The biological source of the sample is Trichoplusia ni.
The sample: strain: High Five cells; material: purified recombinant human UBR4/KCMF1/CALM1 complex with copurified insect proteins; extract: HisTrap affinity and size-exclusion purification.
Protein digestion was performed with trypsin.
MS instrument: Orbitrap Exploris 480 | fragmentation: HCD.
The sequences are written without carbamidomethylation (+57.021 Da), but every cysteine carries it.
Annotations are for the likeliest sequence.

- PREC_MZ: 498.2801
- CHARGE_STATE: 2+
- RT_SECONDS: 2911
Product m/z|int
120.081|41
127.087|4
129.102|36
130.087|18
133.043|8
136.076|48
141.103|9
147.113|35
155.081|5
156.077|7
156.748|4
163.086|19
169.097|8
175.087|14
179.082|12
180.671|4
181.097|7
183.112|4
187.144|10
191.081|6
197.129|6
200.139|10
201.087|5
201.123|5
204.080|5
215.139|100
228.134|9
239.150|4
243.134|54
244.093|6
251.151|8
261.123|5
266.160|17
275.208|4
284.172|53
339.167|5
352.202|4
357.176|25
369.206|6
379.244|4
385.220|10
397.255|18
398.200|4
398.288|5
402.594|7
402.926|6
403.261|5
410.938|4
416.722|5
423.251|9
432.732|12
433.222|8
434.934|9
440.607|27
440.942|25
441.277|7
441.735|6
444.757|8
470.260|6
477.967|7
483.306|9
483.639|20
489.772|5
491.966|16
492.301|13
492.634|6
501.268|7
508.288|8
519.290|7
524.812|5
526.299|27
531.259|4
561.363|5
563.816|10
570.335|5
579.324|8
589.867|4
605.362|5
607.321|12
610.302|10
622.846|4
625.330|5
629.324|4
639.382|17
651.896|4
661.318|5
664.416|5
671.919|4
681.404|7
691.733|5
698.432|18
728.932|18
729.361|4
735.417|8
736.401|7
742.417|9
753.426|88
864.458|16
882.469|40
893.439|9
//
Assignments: 215.139: a2 | 753.426: y6 | 243.134: b2 | 284.172: y2 | 882.469: y7 | 129.102: y1-H2O | 147.113: y1 | 526.299: y4 | 357.176: b3 | 397.255: y3 | 130.087: y1-NH3 | 266.160: y2-H2O | 639.382: y5 | 864.458: y7-H2O | 432.732: y7-H2O(2+) | 200.139: int(NI-CO) | 228.134: int(NI) | 251.151: int(LH) | 735.417: y6-H2O | 433.222: y7-NH3(2+) | 508.288: y4-H2O | 736.401: y6-NH3 | 244.093: int(EN) | 470.260: b4 | 441.735: y7(2+) | 339.167: b3-H2O | 379.244: y3-H2O
Rank 1: LENIELHK
Confidence: firm, 99%
Modifications: none
Calculated mass: 994.5447 Da
Measured neutral mass: 994.546 Da